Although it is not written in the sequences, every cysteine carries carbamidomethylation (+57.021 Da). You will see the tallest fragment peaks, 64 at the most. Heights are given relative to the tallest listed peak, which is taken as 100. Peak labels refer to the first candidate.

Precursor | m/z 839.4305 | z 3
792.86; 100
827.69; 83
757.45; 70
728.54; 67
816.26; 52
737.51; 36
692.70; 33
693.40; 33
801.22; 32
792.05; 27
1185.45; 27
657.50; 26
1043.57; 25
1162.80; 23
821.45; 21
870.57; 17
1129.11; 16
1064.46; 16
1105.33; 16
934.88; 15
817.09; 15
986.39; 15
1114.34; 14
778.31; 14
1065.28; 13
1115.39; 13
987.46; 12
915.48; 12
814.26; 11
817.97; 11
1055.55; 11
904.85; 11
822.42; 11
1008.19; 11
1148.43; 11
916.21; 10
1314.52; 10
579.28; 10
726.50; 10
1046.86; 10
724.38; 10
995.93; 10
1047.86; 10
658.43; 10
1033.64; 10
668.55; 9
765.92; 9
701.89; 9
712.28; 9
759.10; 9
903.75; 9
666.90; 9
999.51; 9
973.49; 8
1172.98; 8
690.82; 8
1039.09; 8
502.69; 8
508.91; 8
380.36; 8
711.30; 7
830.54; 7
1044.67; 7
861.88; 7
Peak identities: 380.36 y6++ | 508.91 b4-NH3 | 692.70 b12-H2O++ | 701.89 b12++ | 726.50 y14++ | 737.51 b13++ | 759.10 y6 | 765.92 b14++ | 792.86 b15-NH3++ or b15-H2O++ | 801.22 b15++ | 816.26 y7 | 817.09 y7 iso1 | 830.54 y16-H2O++ | 903.75 y17++ | 915.48 y8 | 986.39 y9 | 987.46 y9 iso1 | 995.93 y19++ | 1008.19 b19++ | 1043.57 y10 | 1044.67 y10 iso1 | 1055.55 b20-H2O++ or y20-H2O++ | 1064.46 y20++ or b20++ | 1114.34 y11 or b21++ | 1129.11 y21++ | 1185.45 y12 or b10-NH3 | 1314.52 y13
Peptide call: QMEHAIELLHEAAGAVGQELVDR, 90%
Formula: C107H174N32O36S
Monoisotopic mass: 2515.2489 Da
Intensity explained: 44%
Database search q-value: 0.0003
Source protein: Pyruvate flavodoxin/ferredoxin oxidoreductase domain protein (Amuc_0799, B2UQ98)
Neutral mass: 2515.270 Da
Stretches of unproven order: Q1-M2, E3-H4, A5-I6, E7-L9, E11-A12, Q18-E19, L20-R23

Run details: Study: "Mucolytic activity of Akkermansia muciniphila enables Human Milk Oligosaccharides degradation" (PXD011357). Organism of origin: Akkermansia muciniphila ATCC BAA-835. The study asks whether Akkermansia muciniphila can grow on human milk and degrade human milk oligosaccharides using its mucin-degrading enzymes. Label-free proteomics compared cells grown in basal medium with purified mucin (15 h) against cells grown with 10% human milk (48 h), with 4 biological replicates each and each gel lane cut into three slices. Experimental condition: strain: Muc T (ATCC BAA-835); material: cells; genotype: wild type; medium: basal medium with 0.5% purified mucin; time: 15 h. The enzyme used for digestion was trypsin. Mass spectrometer LTQ Orbitrap, fragmentation CID. Fragments were measured at unit resolution, so match them within 0.5 m/z.